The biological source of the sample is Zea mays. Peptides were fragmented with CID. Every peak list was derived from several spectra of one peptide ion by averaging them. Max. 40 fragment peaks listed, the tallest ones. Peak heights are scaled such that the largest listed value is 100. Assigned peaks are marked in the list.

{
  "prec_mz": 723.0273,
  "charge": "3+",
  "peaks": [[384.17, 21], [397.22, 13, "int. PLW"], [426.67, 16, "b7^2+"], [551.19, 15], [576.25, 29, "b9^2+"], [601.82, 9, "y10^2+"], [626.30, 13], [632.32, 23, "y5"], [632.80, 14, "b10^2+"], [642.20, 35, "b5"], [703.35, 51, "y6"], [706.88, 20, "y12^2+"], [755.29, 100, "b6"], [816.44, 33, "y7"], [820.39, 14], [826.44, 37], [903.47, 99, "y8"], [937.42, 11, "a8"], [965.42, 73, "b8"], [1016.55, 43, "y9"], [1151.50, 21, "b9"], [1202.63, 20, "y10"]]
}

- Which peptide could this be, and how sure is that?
  HC(cam)PSC(cam)IPLWLSLANLEEK (99%)

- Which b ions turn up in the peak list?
  b5, b6, b7, b8, b9 and b10.

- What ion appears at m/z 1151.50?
  m/z 1151.50 is labelled b9, which refers to the first 9 residues (HCPSCIPLW), charge 1+.

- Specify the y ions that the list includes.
  y5, y6, y7, y8, y9, y10 and y12.

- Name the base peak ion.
  The identity of the m/z 755.29 peak is b6: the first 6 residues (HCPSCI), charge 1+.